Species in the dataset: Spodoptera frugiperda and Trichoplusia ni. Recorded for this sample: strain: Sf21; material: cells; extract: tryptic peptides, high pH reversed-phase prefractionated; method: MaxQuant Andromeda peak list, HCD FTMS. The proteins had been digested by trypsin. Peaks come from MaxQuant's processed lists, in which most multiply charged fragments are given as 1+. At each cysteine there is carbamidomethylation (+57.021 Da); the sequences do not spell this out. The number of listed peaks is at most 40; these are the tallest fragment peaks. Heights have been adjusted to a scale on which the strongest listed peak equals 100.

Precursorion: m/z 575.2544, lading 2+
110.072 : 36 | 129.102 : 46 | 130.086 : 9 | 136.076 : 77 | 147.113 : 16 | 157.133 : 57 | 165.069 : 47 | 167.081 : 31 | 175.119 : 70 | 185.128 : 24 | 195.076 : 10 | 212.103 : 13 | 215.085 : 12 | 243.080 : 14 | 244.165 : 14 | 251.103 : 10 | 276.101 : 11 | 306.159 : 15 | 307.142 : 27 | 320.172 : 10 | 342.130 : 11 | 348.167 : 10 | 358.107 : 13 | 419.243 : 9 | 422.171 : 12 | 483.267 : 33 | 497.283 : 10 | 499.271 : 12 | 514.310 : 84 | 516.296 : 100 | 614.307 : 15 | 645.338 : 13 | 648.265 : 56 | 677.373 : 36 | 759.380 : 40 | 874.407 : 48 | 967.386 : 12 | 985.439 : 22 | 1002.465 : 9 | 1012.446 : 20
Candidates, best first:
  M[Oxidation]QDNEPLMR: 99%
Mods: oxidation on M1 | Chemical formula: C45H76N14O17S2 | Monoisotopic mass: 1148.4954 Da | Precursor error: -1.0 ppm | Matched intensity: 32% | Measured neutral mass: 1148.494 Da | Order not fixed by the main ion series: none
Fragment matches: 175.12 [y1], 306.16 [y2], 419.24 [y3], 516.30 [y4], 645.34 [y5], 759.38 [y6], 874.41 [y7], 1002.47 [y8], 276.10 [b2], 499.27 [y4-17], 985.44 [y8-17], 212.10 [b2-64]